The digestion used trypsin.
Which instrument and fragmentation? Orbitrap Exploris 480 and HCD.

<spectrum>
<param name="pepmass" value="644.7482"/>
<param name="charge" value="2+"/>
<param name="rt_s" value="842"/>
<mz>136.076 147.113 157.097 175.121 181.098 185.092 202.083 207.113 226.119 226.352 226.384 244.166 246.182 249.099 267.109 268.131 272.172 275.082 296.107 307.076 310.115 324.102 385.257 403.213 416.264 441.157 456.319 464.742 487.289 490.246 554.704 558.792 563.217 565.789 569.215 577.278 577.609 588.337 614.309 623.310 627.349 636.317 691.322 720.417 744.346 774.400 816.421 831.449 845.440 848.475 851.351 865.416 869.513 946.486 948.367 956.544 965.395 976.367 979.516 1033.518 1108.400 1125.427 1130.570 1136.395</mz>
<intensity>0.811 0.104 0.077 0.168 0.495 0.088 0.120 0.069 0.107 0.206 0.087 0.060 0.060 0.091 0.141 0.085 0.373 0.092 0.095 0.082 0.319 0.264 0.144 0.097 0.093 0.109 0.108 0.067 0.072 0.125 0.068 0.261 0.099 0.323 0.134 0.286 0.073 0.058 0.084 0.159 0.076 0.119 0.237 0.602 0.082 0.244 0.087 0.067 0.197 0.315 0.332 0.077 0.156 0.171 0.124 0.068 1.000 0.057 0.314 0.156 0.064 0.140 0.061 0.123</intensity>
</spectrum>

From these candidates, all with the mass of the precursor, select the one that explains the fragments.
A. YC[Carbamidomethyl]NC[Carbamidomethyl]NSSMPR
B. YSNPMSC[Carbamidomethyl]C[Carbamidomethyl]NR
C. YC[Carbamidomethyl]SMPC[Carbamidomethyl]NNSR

Result: A, YC[Carbamidomethyl]NC[Carbamidomethyl]NSSMPR.

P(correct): 99%
Matched peaks:
  136.076 Imm-Y
  175.121 y1+
  272.172 y2+
  296.107 a2+
  324.102 b2+
  403.213 y3+
  490.246 y4+
  554.704 y9-NH3++
  563.217 y9++
  577.278 y5+
  691.322 y6+
  851.351 y7+
  948.367 y8-NH3+
  965.395 y8+
  1108.400 y9-NH3+
  1125.427 y9+